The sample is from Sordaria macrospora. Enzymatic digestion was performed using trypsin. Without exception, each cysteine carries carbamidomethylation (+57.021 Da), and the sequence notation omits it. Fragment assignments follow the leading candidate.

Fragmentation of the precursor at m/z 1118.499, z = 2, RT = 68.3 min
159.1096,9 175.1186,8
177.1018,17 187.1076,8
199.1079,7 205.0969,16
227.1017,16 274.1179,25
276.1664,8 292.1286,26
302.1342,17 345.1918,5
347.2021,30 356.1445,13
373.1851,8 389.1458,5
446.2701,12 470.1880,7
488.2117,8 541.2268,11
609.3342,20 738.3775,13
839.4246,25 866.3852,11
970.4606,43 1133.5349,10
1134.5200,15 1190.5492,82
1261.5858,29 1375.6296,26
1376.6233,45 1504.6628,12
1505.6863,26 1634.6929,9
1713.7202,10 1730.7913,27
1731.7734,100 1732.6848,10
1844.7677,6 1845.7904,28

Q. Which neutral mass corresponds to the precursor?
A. With 1.00728 as the proton mass, (m/z − 1.00728) × 2 = 2234.983 Da.

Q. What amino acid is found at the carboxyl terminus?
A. The residue is arginine (R).

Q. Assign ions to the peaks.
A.
1190.5492 y(10)
970.4606 y(8)
347.2021 y(3)
1261.5858 y(11)
1845.7904 y(16)
1375.6296 y(12)
292.1286 b(3)
274.1179 b(3)-18
839.4246 y(7)
609.3342 y(5)
302.1342 SVD internal
177.1018 a(2)
227.1017 PE internal
205.0969 b(2)
356.1445 PEE internal
738.3775 y(6)
1504.6628 y(13)
446.2701 y(4)
541.2268 PEENA internal
1133.5349 y(9)
488.2117 b(5)-18
276.1664 y(2)
373.1851 b(4)-18
175.1186 y(1)
187.1076 SV internal
199.1079 PE-28 internal
470.1880 PEEN internal

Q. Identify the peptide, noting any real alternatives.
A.
* GFSVDPEENAGYMTEYVATR (99%)

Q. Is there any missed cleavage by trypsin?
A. No.

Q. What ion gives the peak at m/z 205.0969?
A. Ion: b(2). m/z: 205.0969. Corresponds to the first 2 residues (GF), charge 1+.

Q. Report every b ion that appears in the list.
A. b2 and b3.